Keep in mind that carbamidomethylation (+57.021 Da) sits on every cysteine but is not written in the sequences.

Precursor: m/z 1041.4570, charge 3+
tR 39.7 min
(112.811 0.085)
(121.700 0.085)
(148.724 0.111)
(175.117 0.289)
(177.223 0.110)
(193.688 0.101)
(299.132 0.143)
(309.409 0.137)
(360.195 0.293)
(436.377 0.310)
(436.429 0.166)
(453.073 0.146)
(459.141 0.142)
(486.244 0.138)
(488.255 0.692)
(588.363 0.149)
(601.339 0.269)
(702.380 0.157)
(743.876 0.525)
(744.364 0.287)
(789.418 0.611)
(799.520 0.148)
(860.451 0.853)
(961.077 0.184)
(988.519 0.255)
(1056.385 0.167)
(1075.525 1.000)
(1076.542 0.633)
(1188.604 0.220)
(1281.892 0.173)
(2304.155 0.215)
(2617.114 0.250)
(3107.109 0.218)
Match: SGEDESQEDVLMDEAPSNLSQASTLQANR at M+1, high
Modifications: none
Chemical formula: C124H201N37O55S
Monoisotopic mass: 3120.3789 Da
Explained intensity: 61%
Backbone bonds with an ion: 11 of 28
Protein: E3 ubiquitin-protein ligase HUWE1 (HUWE1, Q7Z6Z7)
Order not shown by the fragments: S1-A15, P16-N18, A27-N28
Annotation:
(112.811 0.085) (unknown)
(121.700 0.085) (unknown)
(148.724 0.111) (unknown)
(175.117 0.289) (y1)
(177.223 0.110) (unknown)
(193.688 0.101) (unknown)
(299.132 0.143) (internal PSN)
(309.409 0.137) (unknown)
(360.195 0.293) (y3)
(436.377 0.310) (unknown)
(436.429 0.166) (unknown)
(453.073 0.146) (unknown)
(459.141 0.142) (unknown)
(486.244 0.138) (y9-NH3++)
(488.255 0.692) (y4)
(588.363 0.149) (unknown)
(601.339 0.269) (y5)
(702.380 0.157) (y6)
(743.876 0.525) (y14++)
(744.364 0.287) (unknown)
(789.418 0.611) (y7)
(799.520 0.148) (unknown)
(860.451 0.853) (y8)
(961.077 0.184) (unknown)
(988.519 0.255) (y9)
(1056.385 0.167) (unknown)
(1075.525 1.000) (y10)
(1076.542 0.633) (unknown)
(1188.604 0.220) (y11)
(1281.892 0.173) (unknown)
(2304.155 0.215) (unknown)
(2617.114 0.250) (b25-NH3)
(3107.109 0.218) (unknown)

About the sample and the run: The sample derives from Homo sapiens. The proteins were cleaved with trypsin. Fragmented using HCD.